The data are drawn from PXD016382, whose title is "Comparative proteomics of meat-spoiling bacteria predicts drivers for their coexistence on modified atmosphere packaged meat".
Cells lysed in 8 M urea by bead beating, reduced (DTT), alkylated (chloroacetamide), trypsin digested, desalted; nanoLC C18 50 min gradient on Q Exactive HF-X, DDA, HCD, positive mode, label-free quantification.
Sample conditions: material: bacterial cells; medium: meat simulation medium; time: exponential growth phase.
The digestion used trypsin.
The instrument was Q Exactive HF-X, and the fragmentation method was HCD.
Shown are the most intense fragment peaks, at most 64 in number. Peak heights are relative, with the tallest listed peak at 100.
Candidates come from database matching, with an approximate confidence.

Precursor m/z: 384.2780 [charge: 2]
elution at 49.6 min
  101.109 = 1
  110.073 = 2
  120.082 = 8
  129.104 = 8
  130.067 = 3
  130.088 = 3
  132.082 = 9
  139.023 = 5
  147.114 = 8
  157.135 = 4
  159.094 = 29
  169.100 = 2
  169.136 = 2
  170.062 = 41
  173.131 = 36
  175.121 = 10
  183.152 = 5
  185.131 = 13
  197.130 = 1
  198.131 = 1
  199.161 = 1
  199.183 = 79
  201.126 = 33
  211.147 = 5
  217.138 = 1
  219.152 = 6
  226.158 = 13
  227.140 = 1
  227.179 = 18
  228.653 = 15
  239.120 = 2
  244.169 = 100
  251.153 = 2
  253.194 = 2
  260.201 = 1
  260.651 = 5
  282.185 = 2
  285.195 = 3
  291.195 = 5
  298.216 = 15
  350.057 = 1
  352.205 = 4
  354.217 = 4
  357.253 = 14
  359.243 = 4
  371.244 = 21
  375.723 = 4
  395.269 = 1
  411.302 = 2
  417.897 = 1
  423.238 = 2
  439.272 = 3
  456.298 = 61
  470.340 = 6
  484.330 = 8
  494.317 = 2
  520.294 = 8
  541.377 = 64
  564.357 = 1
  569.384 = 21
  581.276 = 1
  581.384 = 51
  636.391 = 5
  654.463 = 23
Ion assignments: 147.114 = y1 +K | 244.169 = y2 +P | 357.253 = y3 +L | 470.340 = y4 +L | 541.377 = y5 +A | 654.463 = y6 +I | 227.179 = b2 +II | 298.216 = b3 +A | 411.302 = b4 +L | 129.104 = y1-18 | 130.088 = y1-17 | 226.158 = y2-18 | 227.140 = y2-17 | 199.183 = a2 | 157.135 = internal IA-28 | 183.152 = internal LP-28 | 185.131 = internal IA | 211.147 = internal LP | 395.269 = internal ALLP | 101.109 = imm. K
Assignment: IIALLPK (prob. 0.99)
Chemical formula: C38H70N8O8
Theoretical neutral mass: 766.5317 Da
Mass error: +12.7 ppm
Bonds covered: 6 of 6
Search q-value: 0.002
Protein: Cytidylate kinase (cmk, A0AB35G0M4)
Measured neutral mass: 766.541 Da